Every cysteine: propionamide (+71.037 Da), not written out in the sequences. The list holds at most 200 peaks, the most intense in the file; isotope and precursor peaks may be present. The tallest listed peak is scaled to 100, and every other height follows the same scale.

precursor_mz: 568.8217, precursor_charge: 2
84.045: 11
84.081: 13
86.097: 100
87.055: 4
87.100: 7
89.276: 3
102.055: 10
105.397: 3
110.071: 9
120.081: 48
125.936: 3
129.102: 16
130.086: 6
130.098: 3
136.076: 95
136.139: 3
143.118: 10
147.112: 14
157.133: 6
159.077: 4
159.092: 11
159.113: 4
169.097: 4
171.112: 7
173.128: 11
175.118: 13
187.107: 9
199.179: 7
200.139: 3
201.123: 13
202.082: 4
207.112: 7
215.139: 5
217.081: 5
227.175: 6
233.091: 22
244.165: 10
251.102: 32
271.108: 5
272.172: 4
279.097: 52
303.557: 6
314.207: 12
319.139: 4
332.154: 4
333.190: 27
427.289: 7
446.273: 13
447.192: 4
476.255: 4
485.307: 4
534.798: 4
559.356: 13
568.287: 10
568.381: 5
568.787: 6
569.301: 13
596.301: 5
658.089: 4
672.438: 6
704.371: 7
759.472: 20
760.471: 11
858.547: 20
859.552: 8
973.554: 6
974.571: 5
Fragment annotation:
84.081 imm. K-NH3
86.097 imm. L/I
87.100 imm. L/I isotope
129.102 y1-H2O
130.086 y1-NH3
136.076 imm. Y
147.112 y1
159.092 imm. W
159.113 internal VS-CO
169.097 internal VS-H2O
173.128 internal SI-CO
187.107 internal VS
199.179 internal IL-CO
201.123 internal SI
227.175 internal IL
251.102 a2
279.097 b2
314.207 internal SIL
333.190 y2
427.289 internal SILL
446.273 y3
447.192 b4-H2O
559.356 y4
672.438 y5
759.472 y6
760.471 y6 isotope
858.547 y7
859.552 y7 isotope
973.554 y8
Suggested sequence: YDVSILLWK - near certain
Modified residues: none
Calculated mass: 1135.6277 Da
Error: +1.0 ppm
Matched intensity: 66%
Bonds covered: 8 of 8
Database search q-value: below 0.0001
Source protein: Myelin protein zero-like protein 2 (MPZL2, Q5EAB0)
Protein positions: 104-112
Order not fixed by the main ion series: none

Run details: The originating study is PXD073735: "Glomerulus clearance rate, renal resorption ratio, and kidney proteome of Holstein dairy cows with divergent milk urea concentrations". Organism of origin: Bos taurus. Sample details: strain: German Holstein; material: kidney cortex and medulla; medium: total mixed ration, 15% crude protein. Proteolysis was carried out with trypsin. Acquired on Q Exactive HF.